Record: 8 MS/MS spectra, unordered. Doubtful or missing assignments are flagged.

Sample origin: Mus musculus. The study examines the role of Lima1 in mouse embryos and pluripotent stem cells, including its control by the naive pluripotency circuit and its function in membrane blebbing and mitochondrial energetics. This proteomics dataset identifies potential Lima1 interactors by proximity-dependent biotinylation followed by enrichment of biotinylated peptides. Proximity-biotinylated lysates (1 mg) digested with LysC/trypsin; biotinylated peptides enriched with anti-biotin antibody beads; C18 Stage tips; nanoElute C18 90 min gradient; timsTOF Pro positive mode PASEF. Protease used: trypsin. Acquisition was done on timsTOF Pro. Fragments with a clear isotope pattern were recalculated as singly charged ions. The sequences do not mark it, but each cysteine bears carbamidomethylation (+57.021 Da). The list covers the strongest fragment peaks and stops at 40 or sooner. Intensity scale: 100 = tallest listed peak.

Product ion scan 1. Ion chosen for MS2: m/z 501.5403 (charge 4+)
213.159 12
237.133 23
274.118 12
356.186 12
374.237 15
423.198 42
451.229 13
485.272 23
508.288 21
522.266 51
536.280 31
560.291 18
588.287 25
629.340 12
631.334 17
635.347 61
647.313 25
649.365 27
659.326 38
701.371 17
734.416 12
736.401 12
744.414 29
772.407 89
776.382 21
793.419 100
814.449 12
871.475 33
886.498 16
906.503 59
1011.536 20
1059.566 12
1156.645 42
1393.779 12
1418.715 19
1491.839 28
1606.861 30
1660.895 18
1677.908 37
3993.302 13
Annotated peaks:
ion	m/z
y3 +NIK	374.237
y5 +FQ	649.365
y6 +S	736.401
y7 +G	793.419
y8 +L	906.503
y10 +HI	1156.645
y13 +VHV	1491.839
y14 +D	1606.861
y15 +A	1677.908
b2 +IV	213.159
y4-NH3	485.272
int. ADVH	423.198
int. DVHV	451.229
Assignment: IVLADVHVHILGSFQNIK
Confidence: 99%

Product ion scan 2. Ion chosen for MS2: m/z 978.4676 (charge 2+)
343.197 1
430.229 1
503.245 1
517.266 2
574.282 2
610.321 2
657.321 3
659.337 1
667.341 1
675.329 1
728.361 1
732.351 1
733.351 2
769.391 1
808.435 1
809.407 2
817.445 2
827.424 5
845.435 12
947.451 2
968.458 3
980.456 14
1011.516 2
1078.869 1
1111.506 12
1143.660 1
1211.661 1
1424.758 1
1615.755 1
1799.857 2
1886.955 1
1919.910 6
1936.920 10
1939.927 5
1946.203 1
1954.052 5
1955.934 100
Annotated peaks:
ion	m/z
y5	610.321
y6 +G	667.341
y10	1111.506
y18	1799.857
b4	343.197
b5 +S	430.229
b6 +S	517.266
b7 +G	574.282
b8 +T	675.329
b9 +G	732.351
b10 +L	845.435
b8-H2O	657.321
b10-H2O	827.424
a10	817.445
p	1955.934
Assignment: GVSVSSGTGLPDMTGSVYNK
Confidence: 99%

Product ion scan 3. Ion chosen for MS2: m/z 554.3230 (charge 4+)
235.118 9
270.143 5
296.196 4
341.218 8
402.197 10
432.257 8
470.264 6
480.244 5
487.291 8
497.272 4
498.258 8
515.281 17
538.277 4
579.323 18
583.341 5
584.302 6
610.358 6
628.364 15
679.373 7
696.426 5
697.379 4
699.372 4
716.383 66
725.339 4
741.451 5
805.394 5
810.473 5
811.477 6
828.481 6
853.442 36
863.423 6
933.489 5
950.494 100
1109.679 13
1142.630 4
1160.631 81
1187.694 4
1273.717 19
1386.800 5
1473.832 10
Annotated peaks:
ion	m/z
y4	432.257
y5 +F	579.323
y6 +H	716.383
y7 +H	853.442
y8 +P	950.494
y10 +PL	1160.631
y11 +L	1273.717
y12 +L	1386.800
y13 +S	1473.832
b4	402.197
b5 +I	515.281
b6 +L	628.364
b7 +L	741.451
b8 +S	828.481
y10-H2O	1142.630
b3-H2O	270.143
b5-H2O	497.272
b5-NH3	498.258
b6-H2O	610.358
b8-H2O	810.473
int. PH	235.118
int. INI	341.218
Assignment: SSINILLSLLPLPHHFGTVR
Confidence: 99%

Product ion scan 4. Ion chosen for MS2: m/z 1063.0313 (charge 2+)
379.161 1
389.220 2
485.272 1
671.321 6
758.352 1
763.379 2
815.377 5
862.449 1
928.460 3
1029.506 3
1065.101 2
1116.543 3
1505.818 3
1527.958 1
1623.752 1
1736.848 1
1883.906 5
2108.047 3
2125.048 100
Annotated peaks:
ion	m/z
y5	671.321
y6 +S	758.352
y7 +G	815.377
y8 +L	928.460
y9 +T	1029.506
y10 +S	1116.543
y14	1623.752
y15 +L	1736.848
y16 +F	1883.906
b3 +LQF	389.220
b6 +LTC	763.379
b7 +V	862.449
b4-NH3	485.272
p	2125.048
Assignment: LQFLTCVFSTLGSPDHFR
Confidence: 99%

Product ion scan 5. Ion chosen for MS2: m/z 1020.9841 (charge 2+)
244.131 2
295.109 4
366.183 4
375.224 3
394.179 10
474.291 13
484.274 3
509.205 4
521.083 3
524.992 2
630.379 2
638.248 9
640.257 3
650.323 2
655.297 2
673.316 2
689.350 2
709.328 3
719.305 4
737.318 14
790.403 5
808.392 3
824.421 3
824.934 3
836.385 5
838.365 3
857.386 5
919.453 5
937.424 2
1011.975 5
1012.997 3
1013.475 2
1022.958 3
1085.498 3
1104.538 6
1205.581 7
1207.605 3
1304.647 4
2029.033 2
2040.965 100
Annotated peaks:
ion	m/z
y3 +LDK	375.224
y4 +V	474.291
y6 +GV	630.379
y7 +C	790.403
y8 +E	919.453
y10 +GQ	1104.538
y11 +T	1205.581
y12 +V	1304.647
b2 +M(ox)F	295.109
b3 +V	394.179
b4 +D	509.205
b5 +E	638.248
b6 +V	737.318
b7 +V	836.385
b8 +T	937.424
y2-H2O	244.131
b6-CH4SO	673.316
b6-H2O	719.305
a3	366.183
a7	808.392
p-H2O++	1011.975
p	2040.965
Assignment: M(ox)FVDEVVTGQECGVVLDK
Confidence: 99%

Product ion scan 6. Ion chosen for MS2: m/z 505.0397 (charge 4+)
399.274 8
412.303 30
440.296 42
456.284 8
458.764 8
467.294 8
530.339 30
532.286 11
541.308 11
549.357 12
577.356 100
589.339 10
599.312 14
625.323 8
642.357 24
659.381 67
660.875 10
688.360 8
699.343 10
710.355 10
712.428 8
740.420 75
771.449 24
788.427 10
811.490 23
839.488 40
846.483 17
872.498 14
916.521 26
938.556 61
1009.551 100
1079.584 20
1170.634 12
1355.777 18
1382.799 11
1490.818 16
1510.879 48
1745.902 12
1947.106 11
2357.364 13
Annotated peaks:
ion	m/z
y4	530.339
y5 +E	659.381
y8 +SGL	916.521
y8++	458.764
y9 +Y	1079.584
b4	440.296
b5 +H	577.356
b6 +Y	740.420
b7 +V	839.488
b8 +V	938.556
y3-NH3	399.274
y5-NH3	642.357
b10-H2O	1170.634
a4	412.303
a5	549.357
a6	712.428
a7	811.490
Assignment: RLGLHYVVYSGLENIRK
Confidence: 99%

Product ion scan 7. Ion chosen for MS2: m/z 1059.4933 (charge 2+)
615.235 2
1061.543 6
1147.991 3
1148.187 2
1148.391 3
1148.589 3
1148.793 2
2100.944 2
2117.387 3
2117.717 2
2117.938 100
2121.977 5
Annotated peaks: no assignments
Assignment: TCIHTFFDHQDQVWGVK
Confidence: 60%
Competing matches: something unlisted [40%]

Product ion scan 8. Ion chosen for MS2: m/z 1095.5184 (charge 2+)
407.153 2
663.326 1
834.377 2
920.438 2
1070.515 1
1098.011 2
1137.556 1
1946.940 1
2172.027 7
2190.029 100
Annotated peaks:
ion	m/z
y7	834.377
y16	1946.940
b3 +ENY	407.153
b8	920.438
p	2190.029
Assignment: ENYLEATVWIHGDKEEEK
Confidence: 60%
Competing matches: something unlisted [40%]